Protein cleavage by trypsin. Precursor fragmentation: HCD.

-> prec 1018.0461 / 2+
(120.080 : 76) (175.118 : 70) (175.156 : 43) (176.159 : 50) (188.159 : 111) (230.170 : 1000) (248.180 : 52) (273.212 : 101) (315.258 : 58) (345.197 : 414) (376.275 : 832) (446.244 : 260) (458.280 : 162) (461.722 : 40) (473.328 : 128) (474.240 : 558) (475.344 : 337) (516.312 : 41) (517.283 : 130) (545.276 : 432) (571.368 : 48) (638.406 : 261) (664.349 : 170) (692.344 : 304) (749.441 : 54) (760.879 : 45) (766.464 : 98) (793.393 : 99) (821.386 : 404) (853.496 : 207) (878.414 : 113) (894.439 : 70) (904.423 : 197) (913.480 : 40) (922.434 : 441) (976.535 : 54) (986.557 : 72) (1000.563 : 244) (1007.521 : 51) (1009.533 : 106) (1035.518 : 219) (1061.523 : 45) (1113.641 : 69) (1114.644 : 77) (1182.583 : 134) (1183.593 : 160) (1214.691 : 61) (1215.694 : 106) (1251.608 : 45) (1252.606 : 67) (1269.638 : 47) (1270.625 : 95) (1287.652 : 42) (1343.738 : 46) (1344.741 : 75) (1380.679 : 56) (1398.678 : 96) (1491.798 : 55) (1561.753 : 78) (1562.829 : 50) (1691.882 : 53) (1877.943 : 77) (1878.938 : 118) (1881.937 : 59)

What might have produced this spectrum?
(tmt)-DEAFETIFSQYVK(tmt)
Assignment confidence: 0.99
Lower-ranked matches: none

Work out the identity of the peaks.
[(376.275, "y1"), (475.344, "y2"), (638.406, "y3"), (766.464, "y4"), (853.496, "y5"), (1000.563, "y6"), (1113.641, "y7"), (1214.691, "y8"), (1343.738, "y9"), (345.197, "b1"), (474.240, "b2"), (545.276, "b3"), (692.344, "b4"), (821.386, "b5"), (922.434, "b6"), (1035.518, "b7"), (1182.583, "b8"), (749.441, "y4-NH3"), (904.423, "b6-H2O"), (1251.608, "b9-H2O"), (446.244, "a2"), (517.283, "a3"), (664.349, "a4"), (793.393, "a5"), (894.439, "a6"), (1007.521, "a7"), (1009.533, "p-NH3++"), (120.080, "imm(F)"), (230.170, "whole tag"), (1114.644, "y7 iso1"), (1183.593, "b8 iso1"), (1252.606, "b9-H2O iso1"), (1344.741, "y9 iso1")]

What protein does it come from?
GRAM domain-containing protein 4 (Gramd4, Q8CB44, Mus musculus), residues 610 to 622.

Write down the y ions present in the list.
y1, y2, y3, y4, y5, y6, y7, y8 and y9.